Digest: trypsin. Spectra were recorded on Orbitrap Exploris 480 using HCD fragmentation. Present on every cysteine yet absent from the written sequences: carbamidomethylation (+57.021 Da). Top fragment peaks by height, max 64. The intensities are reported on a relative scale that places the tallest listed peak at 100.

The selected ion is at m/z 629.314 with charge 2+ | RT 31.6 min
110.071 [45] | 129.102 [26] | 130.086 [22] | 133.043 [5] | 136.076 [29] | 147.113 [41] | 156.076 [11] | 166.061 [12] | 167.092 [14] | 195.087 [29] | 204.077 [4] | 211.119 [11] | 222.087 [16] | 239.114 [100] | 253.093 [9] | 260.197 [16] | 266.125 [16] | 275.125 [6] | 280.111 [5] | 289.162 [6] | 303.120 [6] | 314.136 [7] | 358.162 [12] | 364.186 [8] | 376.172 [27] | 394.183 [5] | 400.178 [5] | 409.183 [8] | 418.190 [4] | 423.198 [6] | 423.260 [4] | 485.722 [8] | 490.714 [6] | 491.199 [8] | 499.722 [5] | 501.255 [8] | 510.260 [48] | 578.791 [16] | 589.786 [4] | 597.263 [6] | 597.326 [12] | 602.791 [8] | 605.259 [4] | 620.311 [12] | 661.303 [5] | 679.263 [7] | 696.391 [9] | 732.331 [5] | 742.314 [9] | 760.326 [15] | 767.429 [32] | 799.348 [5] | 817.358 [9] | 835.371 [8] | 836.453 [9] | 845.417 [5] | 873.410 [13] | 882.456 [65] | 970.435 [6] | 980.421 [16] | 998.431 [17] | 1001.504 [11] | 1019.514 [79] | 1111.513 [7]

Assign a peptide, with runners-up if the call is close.
THHN[+0.9840]AVSSYIK (confidence 0.99)

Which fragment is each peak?
110.07 [imm(H)], 129.10 [y1-H2O], 130.09 [y1-NH3], 136.08 [imm(Y)], 147.11 [y1], 211.12 [a2], 239.11 [b2], 253.09 [HN[+0.9840] internal], 260.20 [y2], 275.13 [HH internal], 358.16 [b3-H2O], 364.19 [SYI internal], 376.17 [b3], 409.18 [b8-H2O++], 418.19 [b8++], 423.20 [HN[+0.9840]AV internal], 423.26 [y3], 490.71 [b9-H2O++], 491.20 [b4], 499.72 [b9++], 501.26 [y9-H2O++], 510.26 [y9++], 578.79 [y10++], 597.33 [y5], 620.31 [p-H2O++], 661.30 [b6], 696.39 [y6], 767.43 [y7], 817.36 [b8-H2O], 835.37 [b8], 882.46 [y8], 970.44 [a9], 980.42 [b9-H2O], 998.43 [b9], 1001.50 [y9-H2O], 1019.51 [y9], 1111.51 [b10]

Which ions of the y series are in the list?
y1, y2, y3, y5, y6, y7, y8, y9 and y10.